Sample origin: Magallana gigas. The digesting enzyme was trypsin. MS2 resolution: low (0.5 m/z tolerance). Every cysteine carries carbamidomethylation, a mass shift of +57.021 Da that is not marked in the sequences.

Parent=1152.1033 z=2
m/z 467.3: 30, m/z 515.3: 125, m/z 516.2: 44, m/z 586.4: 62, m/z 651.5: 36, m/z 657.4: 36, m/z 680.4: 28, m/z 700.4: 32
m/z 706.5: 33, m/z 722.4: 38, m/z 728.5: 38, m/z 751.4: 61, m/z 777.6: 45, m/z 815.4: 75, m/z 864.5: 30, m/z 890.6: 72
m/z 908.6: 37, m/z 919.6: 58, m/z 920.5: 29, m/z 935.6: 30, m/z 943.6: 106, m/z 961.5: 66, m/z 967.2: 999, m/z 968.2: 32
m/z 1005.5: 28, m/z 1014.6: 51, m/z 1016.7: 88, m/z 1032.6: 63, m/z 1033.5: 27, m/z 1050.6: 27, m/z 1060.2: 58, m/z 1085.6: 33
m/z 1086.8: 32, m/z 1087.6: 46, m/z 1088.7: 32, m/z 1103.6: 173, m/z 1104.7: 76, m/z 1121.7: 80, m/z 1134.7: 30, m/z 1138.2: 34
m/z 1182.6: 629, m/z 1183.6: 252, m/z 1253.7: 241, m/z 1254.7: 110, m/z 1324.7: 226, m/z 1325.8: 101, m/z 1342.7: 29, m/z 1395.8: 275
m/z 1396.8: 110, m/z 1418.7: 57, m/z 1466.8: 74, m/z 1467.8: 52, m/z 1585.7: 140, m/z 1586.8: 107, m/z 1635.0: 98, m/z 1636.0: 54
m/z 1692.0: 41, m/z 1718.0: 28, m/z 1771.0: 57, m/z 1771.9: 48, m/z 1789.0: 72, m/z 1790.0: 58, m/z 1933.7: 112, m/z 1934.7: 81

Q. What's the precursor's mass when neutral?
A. 2302.192 Da, which is the difference m/z − 1.00728 multiplied by 2.

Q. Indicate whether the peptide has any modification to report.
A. No reportable modification.

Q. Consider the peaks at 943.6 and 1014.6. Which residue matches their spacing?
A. The match is alanine (A): gap 71.0, residue mass 71.0.

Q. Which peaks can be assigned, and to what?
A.
515.3  y5
586.4  y6
657.4  y7
728.5  y8
815.4  y9
943.6  y11
1014.6  y12
1085.6  y13
1182.6  y14
1253.7  y15
1324.7  y16
1395.8  y17
1466.8  y18
1635.0  y20
1692.0  y21
967.2  y24++
1016.7  y25++
1060.2  y26++
908.6  b11
1050.6  b13
1121.7  b14
1718.0  b22
1789.0  b23
651.5  b8-H2O
890.6  b11-H2O
961.5  b12-H2O
1032.6  b13-H2O
1103.6  b14-H2O
1342.7  b17-H2O
1771.0  b23-H2O
516.2  y5 isotope
1104.7  b14-H2O isotope
1183.6  y14 isotope
1254.7  y15 isotope
1325.8  y16 isotope
1396.8  y17 isotope
1467.8  y18 isotope
1636.0  y20 isotope
1771.9  b23-H2O isotope
1790.0  b23 isotope

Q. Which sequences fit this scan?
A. LASVPSGGPAAAAAPAAGASAAAPAEAK [almost certain]

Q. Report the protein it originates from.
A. Large ribosomal subunit protein P2 (CGI_10015200, K1QVV8), residues 110 to 137 (other genes whose proteins hold it: 1).